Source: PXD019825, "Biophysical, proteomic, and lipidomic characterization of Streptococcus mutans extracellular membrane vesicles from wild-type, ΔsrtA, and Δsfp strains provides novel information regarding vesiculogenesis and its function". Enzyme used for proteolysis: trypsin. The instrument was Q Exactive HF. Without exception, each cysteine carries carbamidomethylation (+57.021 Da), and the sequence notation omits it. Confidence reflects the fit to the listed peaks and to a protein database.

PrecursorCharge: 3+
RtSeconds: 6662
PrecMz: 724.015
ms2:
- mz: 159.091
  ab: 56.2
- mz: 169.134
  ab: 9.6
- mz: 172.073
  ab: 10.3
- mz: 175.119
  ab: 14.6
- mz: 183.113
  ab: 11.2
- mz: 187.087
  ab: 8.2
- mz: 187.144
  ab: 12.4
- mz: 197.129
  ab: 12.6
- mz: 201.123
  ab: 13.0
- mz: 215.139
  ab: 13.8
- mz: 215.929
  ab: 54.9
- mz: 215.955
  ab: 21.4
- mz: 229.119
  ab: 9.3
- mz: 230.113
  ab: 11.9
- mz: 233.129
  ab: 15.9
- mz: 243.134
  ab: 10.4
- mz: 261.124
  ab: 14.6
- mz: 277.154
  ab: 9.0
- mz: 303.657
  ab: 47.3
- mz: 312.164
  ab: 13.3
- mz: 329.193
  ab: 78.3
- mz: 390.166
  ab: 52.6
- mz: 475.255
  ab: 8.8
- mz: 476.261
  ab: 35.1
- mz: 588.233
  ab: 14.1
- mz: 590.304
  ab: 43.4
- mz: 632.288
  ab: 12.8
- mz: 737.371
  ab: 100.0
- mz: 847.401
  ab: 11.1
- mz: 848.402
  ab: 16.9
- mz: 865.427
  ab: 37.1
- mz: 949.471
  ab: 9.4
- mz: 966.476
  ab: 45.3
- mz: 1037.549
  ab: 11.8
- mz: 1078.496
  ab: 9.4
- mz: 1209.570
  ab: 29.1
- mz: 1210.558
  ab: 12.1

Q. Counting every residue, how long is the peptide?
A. Residues: 18.

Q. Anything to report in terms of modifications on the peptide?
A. No modifications to list.

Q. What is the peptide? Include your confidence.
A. ISEPYEIEGWTQFNFPGR
Assignment confidence: 0.99

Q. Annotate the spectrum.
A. 159.091: Imm-W | 175.119: y1 | 183.113: b2-H2O | 201.123: b2 | 215.139: internal EI-CO | 230.113: internal TQ | 233.129: internal PY-CO | 243.134: internal EI | 261.124: internal PY | 312.164: y3-NH3 | 329.193: y3 | 390.166: internal EPY | 476.261: y4 | 590.304: y5 | 632.288: internal PYEIE | 737.371: y6 | 848.402: y7-NH3 | 865.427: y7 | 966.476: y8 | 1209.570: y10

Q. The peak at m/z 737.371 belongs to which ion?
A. The peak at m/z 737.371 is y6: the last 6 residues (FNFPGR), charge 1+.

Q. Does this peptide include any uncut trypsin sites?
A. Missed cleavages: none.

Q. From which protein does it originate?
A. Alpha-amylase (IGS65_000785, A0AAX1K3C9), residues 128 to 145; it is shared, with other genes numbering 1.

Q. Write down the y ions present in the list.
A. y1, y3, y4, y5, y6, y7, y8 and y10.